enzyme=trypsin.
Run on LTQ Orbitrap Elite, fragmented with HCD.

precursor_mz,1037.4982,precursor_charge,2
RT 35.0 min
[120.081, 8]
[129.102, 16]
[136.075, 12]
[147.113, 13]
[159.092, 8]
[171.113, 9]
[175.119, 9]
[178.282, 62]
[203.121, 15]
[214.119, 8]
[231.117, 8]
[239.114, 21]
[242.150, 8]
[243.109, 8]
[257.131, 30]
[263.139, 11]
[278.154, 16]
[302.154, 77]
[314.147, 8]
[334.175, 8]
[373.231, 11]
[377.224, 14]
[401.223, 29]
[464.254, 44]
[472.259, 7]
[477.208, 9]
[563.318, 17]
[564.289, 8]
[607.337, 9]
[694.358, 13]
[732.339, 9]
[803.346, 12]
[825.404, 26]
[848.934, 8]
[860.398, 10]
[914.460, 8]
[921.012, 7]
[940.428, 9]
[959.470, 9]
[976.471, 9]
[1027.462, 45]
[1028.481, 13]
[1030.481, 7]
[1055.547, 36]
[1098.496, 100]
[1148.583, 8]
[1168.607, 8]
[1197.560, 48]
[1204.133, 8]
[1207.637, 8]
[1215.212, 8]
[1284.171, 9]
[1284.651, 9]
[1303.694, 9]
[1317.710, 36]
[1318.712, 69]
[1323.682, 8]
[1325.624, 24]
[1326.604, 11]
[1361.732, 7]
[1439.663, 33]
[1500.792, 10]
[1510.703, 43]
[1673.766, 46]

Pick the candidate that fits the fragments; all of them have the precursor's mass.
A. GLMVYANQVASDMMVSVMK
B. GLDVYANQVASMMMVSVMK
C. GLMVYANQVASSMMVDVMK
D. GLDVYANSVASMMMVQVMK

A
Matched b and y ions: 19 for A, 8 for B, 15 for C and 4 for D.

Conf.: secure
Labelled peaks: 147.113: y1+, 278.154: y2+, 377.224: y3+, 464.254: y4+, 563.318: y5+, 694.358: y6+, 825.404: y7+, 940.428: y8+, 1027.462: y9+, 1098.496: y10+, 1197.560: y11+, 1325.624: y12+, 1439.663: y13+, 1510.703: y14+, 1673.766: y15+, 171.113: b2+, 302.154: b3+, 401.223: b4+, 564.289: b5+, 129.102: y1-H2O+, 732.339: b7-NH3+, 860.398: b8-NH3+, 959.470: b9-NH3+, 1028.481: p-H2O++, 203.121: int. MV-CO, 231.117: int. MV, 243.109: int. NQ, 263.139: int. VY, 314.147: int. ANQ, 334.175: int. VYA, 477.208: int. YANQ, 136.075: imm(Y)